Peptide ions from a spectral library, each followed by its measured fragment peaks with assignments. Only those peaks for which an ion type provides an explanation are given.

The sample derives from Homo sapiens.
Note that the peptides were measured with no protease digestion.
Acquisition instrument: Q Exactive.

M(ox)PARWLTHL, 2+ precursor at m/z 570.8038
132.102 11 y1
181.096 10 b2-CH4SO
251.150 39 y2-H2O
269.161 231 y2
352.197 12 y3-H2O
370.208 73 y3
404.725 10 y6-NH3++
436.726 30 b7++
472.231 20 b4
562.292 19 prec-NH3++
630.315 11 a5
658.313 34 b5
669.370 16 y5
707.399 59 b6-CH4SO
743.404 76 a6
771.396 173 b6
808.446 190 y6-NH3
825.469 32 y6
844.449 71 a7
854.436 268 b7-H2O
872.445 571 b7
896.511 51 y7
981.507 191 a8
991.490 110 b8-H2O
993.562 138 y8
1009.509 225 b8
1140.594 999 prec
Assignment confidence: confident

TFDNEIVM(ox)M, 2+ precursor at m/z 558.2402
120.079 151 imm. F
150.059 309 y1
215.139 77 internal-EI-CO
221.129 999 a2
233.096 479 y2-CH4SO
243.135 68 internal-EI
244.092 102 internal-NE
247.111 202 internal-VM(ox)
249.123 189 b2
279.083 94 y2-H2O
297.094 894 y2
332.166 94 y3-CH4SO
357.176 100 internal-NEI
359.120 329 internal-DNE
364.151 96 b3
396.163 234 y3
472.203 247 internal-DNEI
478.194 130 b4
506.188 65 internal-FDNE
589.222 156 b5-H2O
590.209 198 b5-NH3
607.237 667 b5
692.323 67 a6
702.315 146 b6-H2O
703.297 218 b6-NH3
720.321 349 b6
801.376 72 b7-H2O
802.367 120 b7-NH3
803.362 317 y7-CH4SO
819.392 131 b7
Assignment confidence: confident

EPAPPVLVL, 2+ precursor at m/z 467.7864
132.102 386 y1
169.097 23 internal-PA
169.134 19 internal-PV-CO
197.128 21 internal-PV
209.092 42 b2-H2O
213.159 37 y2-H2O
231.170 275 y2
266.150 26 internal-PAP
280.130 17 b3-H2O
294.181 225 internal-PPV
298.139 15 b3
310.213 26 internal-PVL
365.218 92 internal-APPV
377.181 143 b4-H2O
395.191 49 b4
407.264 457 internal-PPVL
462.272 51 internal-PAPPV
474.234 29 b5-H2O
492.245 29 b5
506.335 129 internal-PPVLV
563.318 42 a6
573.303 546 b6-H2O
575.353 38 internal-PAPPVL
591.313 526 b6
637.424 29 y6
676.404 239 a7
686.386 133 b7-H2O
704.397 999 b7
775.472 29 a8
803.463 134 b8
Assignment confidence: confident